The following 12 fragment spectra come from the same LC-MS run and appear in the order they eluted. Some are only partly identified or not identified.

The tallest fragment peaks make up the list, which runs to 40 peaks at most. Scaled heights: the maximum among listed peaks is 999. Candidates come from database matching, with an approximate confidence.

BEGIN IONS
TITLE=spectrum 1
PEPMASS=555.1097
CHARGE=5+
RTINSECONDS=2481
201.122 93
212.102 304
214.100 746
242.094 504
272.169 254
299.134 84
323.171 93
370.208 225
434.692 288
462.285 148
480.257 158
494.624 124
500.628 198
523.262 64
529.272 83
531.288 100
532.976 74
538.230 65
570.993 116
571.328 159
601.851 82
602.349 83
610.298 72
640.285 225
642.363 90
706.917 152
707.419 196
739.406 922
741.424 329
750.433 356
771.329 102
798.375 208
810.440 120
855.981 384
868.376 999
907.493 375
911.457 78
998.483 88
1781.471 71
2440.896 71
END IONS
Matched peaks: no assignments
Best candidate: unknown

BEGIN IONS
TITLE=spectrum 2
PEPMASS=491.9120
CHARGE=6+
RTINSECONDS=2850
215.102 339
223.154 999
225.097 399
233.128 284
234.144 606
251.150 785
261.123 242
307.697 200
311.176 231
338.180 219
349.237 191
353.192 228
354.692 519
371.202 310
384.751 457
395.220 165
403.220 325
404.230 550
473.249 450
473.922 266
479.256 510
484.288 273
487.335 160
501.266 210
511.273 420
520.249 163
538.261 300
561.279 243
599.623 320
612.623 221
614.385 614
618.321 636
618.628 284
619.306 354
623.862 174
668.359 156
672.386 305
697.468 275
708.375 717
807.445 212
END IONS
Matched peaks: no assignments
Best candidate: no peptide assigned
A peptide near this m/z would explain some peaks: HIESAIGHRPHVTMDDGADVVSHLHSK [z=6] - y2 234.144; b2 251.150; y3 371.202; y4 484.288; b5 538.261; y6 708.375; y7 807.445

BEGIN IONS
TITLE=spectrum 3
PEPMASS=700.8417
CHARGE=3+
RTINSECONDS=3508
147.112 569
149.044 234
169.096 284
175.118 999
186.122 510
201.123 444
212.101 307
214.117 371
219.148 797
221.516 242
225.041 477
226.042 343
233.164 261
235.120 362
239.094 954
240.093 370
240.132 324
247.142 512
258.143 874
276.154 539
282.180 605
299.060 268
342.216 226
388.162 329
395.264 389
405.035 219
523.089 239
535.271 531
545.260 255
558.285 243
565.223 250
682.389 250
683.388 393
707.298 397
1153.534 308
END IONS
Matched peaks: no assignments
Best candidate: no reliable match

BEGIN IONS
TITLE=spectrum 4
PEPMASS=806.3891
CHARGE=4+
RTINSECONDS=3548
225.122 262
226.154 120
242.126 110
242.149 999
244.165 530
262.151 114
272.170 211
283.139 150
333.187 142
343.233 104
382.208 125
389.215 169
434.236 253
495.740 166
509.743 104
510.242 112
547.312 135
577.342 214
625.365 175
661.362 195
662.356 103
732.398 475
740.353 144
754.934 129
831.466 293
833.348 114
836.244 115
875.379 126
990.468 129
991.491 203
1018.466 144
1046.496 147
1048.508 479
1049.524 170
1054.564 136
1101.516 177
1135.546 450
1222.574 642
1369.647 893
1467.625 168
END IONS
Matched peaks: y2-H2O 226.154; y2 244.165; y3 343.233; b10(2+) 509.743; b10(2+) isotope 510.242; y6 625.365; b10 1018.466; y19(2+) 1046.496; y10-H2O 1101.516
Best candidate: GKAAYEFGGHIPGAVHSTWHEYSDPNAVPK, low
Looks chimeric with: IQFSSGC(cam)VANLTASR [z=2] - b2 242.149; y2 262.151; y3 333.187; b3 389.215; y4 434.236; y6 661.362; y7 732.398; y8 831.466; y9 991.491; y11 1135.546; y12 1222.574; y13 1369.647

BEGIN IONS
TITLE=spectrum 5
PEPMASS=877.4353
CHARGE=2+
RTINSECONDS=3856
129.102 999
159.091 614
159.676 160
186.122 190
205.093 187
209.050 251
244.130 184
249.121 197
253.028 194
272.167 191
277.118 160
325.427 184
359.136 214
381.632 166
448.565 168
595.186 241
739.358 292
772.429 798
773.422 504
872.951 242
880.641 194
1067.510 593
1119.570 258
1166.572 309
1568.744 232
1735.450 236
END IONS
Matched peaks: a2 249.121; b2 277.118
Best candidate: EFQILRQFM(ox)ESPGR, very low or GKGTGWVTAEYSMLPR at M+1, very low

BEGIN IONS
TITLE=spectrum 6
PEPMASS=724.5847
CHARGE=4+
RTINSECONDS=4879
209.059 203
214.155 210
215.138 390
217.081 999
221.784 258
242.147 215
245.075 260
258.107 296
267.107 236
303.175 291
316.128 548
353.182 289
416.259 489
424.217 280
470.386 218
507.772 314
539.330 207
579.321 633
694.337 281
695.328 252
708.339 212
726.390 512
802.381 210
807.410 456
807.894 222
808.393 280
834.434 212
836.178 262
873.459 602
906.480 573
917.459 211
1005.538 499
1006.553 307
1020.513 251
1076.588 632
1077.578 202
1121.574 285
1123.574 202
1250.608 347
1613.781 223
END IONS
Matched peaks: no assignments
Best candidate: not identified

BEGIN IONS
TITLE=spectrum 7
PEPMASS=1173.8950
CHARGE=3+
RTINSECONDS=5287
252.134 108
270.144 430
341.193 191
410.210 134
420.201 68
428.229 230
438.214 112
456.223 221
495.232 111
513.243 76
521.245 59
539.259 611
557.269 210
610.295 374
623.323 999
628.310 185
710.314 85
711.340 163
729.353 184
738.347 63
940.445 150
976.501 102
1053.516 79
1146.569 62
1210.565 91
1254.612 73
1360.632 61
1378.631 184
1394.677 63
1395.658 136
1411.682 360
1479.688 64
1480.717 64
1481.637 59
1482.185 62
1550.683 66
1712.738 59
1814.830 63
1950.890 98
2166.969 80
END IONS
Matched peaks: no assignments
Best candidate: no reliable match

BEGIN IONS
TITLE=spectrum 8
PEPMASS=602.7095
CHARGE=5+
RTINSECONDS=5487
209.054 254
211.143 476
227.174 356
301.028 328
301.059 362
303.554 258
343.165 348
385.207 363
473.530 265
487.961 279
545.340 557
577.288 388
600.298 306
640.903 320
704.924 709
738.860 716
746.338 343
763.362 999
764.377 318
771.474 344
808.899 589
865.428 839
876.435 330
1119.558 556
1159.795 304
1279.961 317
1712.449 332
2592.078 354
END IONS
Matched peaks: no assignments
Best candidate: unidentified

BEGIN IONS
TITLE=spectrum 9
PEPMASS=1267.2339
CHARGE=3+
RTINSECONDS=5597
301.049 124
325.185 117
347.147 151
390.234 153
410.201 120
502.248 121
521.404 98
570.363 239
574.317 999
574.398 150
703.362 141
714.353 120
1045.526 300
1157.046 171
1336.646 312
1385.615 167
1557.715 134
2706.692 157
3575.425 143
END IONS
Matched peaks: no assignments
Best candidate: unidentified

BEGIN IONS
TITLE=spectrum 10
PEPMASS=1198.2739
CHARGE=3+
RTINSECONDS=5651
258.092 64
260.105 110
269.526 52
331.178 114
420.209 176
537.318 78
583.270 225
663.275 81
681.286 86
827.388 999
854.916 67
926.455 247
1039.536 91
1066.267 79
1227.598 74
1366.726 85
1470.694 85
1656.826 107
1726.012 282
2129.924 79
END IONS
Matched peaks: no assignments
Best candidate: unknown
A peptide near this m/z would explain some peaks: MAGVGGQGVVTGSHILSTAVINAGGESTIVPFYGSEK [z=3] - b3 260.105; y4 420.209; y5 583.270; y7 827.388; y8 926.455

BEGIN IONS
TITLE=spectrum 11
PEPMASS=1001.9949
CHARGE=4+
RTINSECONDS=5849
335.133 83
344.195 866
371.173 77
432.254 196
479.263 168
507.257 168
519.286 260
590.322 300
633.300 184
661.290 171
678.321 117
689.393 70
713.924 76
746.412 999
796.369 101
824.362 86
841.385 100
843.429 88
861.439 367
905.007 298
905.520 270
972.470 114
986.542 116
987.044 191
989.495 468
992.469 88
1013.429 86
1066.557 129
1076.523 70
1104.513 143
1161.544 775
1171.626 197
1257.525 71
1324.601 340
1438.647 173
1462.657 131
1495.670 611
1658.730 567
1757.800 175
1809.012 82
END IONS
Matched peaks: no assignments
Best candidate: no peptide assigned

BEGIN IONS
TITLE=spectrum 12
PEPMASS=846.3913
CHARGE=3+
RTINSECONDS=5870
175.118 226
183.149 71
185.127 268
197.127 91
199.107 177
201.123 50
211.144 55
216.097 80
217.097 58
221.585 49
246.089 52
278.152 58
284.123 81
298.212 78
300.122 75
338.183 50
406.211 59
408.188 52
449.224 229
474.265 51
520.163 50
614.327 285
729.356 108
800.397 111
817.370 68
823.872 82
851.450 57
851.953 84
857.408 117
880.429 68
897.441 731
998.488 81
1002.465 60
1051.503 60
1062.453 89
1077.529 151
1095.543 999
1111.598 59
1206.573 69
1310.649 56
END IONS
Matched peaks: no assignments
Best candidate: not identified

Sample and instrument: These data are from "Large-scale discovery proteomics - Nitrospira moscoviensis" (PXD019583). The sample originates from Nitrospira moscoviensis. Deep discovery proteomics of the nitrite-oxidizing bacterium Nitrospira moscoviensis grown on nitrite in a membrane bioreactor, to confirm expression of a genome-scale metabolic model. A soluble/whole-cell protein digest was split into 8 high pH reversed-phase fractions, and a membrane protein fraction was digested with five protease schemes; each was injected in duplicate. The sample: run type: fraction series; strain: M-1; genome: NZ_CP011801.1; material: cells; medium: NOB mineral salts medium with nitrite; setting: membrane bioreactor, steady state; extract: soluble protein fraction, high pH reversed-phase fractionated; fraction: high pH fraction 6. Digestion was done with trypsin. Instrument for these spectra: Q Exactive.